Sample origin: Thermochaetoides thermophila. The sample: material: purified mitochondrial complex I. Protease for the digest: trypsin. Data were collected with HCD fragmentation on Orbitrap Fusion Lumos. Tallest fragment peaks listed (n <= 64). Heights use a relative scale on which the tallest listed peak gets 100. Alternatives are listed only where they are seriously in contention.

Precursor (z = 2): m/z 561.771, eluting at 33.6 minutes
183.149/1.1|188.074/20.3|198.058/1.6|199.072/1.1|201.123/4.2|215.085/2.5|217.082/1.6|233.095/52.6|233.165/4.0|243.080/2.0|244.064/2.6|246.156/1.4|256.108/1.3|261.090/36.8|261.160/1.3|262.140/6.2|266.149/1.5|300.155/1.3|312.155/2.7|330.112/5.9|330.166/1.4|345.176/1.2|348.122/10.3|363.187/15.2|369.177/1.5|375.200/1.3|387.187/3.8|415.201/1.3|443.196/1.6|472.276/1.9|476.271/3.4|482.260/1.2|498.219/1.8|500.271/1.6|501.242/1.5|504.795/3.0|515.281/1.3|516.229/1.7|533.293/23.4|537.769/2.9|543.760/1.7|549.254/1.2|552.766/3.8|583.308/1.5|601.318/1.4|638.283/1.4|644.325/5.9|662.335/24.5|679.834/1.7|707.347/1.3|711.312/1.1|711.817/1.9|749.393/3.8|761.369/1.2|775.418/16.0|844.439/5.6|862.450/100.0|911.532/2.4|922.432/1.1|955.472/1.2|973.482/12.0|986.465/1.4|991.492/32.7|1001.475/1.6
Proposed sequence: MESLEGLTDK
Conf.: very high
Modifications: none; Elemental formula: C46H79N11O19S; Bond coverage: 8 of 9; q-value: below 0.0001; Protein: NADH dehydrogenase-like protein (CTHT_0014320, G0S1P3); Species: Chaetomium thermophilum; Measured neutral mass: 1121.527 Da; Residues whose order the peaks leave open: D9-K10
Ion assignments: 199.072 = internal ES-H2O | 201.123 = internal SL | 217.082 = internal ES | 233.095 = a2 | 243.080 = b2-H2O | 261.090 = b2 | 262.140 = y2 | 300.155 = internal LEG | 312.155 = internal ESL-H2O | 330.112 = b3-H2O | 330.166 = internal ESL | 345.176 = y3-H2O | 348.122 = b3 | 363.187 = y3 | 387.187 = internal SLEG | 443.196 = b4-H2O | 476.271 = y4 | 515.281 = y5-H2O | 533.293 = y5 | 552.766 = parent-H2O(2+) | 644.325 = y6-H2O | 662.335 = y6 | 775.418 = y7 | 844.439 = y8-H2O | 862.450 = y8 | 973.482 = y9-H2O | 991.492 = y9